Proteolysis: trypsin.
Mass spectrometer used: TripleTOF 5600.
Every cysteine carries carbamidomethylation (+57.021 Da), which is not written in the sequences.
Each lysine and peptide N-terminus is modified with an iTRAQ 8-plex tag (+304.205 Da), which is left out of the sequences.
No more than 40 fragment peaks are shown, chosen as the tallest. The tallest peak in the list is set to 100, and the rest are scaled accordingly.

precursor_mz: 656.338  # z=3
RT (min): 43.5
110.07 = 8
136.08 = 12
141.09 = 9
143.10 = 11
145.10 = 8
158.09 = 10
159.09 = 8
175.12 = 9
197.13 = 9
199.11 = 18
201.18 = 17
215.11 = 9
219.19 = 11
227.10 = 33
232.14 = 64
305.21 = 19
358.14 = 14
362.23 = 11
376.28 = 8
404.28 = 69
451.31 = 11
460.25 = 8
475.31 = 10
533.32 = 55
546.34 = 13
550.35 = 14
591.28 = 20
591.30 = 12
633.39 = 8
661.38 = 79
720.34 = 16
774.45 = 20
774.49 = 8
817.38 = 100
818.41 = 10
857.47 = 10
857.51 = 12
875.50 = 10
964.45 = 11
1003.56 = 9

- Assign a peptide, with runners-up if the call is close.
  VEQLTQFPEMLDGR
ID confidence: confident

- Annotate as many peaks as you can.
  817.38 is y7, 661.38 is b3, 404.28 is b1, 232.14 is y2, 533.32 is b2, 227.10 is int. PE, 591.28 is y5, 774.45 is b4, 305.21 is tag ion, 199.11 is int. PE-CO, 720.34 is y6, 857.51 is b5-H2O, 964.45 is y8, 875.50 is b5, 158.09 is y1-NH3, 1003.56 is b6, 175.12 is y1, 215.11 is y2-NH3, 376.28 is a1, 460.25 is y4, 633.39 is a3

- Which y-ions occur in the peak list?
  y1, y2, y4, y5, y6, y7 and y8.

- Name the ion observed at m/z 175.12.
  m/z 175.12 is due to y1, that is, the last residue (R), charge 1+.

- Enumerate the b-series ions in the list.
  b1, b2, b3, b4, b5 and b6.

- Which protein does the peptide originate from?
  MGS-like domain-containing protein (Ahy_B10g106236, A0A444XA98), residues 129 to 142; the same sequence is also encoded elsewhere (other genes: 1).